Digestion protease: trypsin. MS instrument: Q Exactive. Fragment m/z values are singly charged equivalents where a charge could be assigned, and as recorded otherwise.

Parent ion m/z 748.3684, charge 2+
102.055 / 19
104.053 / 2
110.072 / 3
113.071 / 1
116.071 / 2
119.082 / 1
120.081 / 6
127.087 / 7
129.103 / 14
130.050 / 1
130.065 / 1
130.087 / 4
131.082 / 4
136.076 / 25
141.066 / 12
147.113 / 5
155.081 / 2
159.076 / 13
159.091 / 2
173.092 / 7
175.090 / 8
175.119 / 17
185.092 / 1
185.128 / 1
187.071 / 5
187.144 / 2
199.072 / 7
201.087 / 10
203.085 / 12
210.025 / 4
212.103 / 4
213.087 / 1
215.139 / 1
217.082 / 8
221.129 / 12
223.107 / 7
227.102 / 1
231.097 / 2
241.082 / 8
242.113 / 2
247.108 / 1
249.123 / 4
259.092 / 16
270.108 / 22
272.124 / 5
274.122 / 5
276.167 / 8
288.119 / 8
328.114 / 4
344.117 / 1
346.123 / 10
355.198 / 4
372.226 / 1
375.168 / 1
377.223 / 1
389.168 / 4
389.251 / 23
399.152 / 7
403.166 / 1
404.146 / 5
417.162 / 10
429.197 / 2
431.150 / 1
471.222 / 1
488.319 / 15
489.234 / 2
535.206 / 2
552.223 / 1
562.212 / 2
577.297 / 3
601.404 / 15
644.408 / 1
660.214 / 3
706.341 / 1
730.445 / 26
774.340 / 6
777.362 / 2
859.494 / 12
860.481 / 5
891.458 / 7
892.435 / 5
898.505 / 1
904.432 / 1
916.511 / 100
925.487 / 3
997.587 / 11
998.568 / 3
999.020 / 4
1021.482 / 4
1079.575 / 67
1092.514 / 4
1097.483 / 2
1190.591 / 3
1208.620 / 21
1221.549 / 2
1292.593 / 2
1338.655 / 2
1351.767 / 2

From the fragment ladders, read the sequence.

The 2+ precursor ion, m/z 748.3684, has neutral mass 1494.722 Da.

From the C-terminus, the y series, with water plus one proton (19.018) as its origin:
y1 175.119: +156.101 = R
y2 276.167: +101.048 = T
y3 389.251: +113.084 = L/I
y4 488.319: +99.068 = V
y5 601.404: +113.085 = L/I
y6 730.445: +129.041 = E
y7 859.494: +129.049 = E
y8 916.511: +57.017 = G
y9 1079.575: +163.064 = Y
y10 1208.620: +129.045 = E
The gap from the last y ion to the whole peptide (MH+) is 287.11, which corresponds to a gap that may be T + W (this step gives no order)

The b-ion series, read from the N-terminus, with a start of 1.007 (one proton):
b2 159.076: +158.069 = a gap that may be A + S, or G + T (this step gives no order)
b3 288.119: +129.043 = E
b4 417.162: +129.043 = E

These steps get as far as <gap 158.069>EEYGEELVLTR, leaving the gaps open. I and L are not distinguished.

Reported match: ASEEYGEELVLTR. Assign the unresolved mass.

158.069 Da is AS, whose residues add up to 158.069.
Calculated mass 1494.720 Da; observed 1494.722 Da.

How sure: 0.99
Matched peaks: imm(E) (102.06) | a2 (131.08) | imm(Y) (136.08) | b2-H2O (141.07) | b2 (159.08) | y1 (175.12) | int GE (187.07) | int LT-CO (187.14) | int SE-H2O (199.07) | int LT (215.14) | int SE (217.08) | int EE-CO (231.10) | int EE-H2O (241.08) | int EE (259.09) | b3-H2O (270.11) | y2 (276.17) | b3 (288.12) | int SEE-H2O (328.11) | int SEE (346.12) | y3-NH3 (372.23) | a4 (389.17) | y3 (389.25) | b4-H2O (399.15) | b4 (417.16) | int GEEL (429.20) | y4 (488.32) | b5-H2O (562.21) | y5 (601.40) | y6 (730.45) | y7 (859.49) | y8-H2O (898.51) | y8 (916.51) | y9 (1079.58) | y10 (1208.62)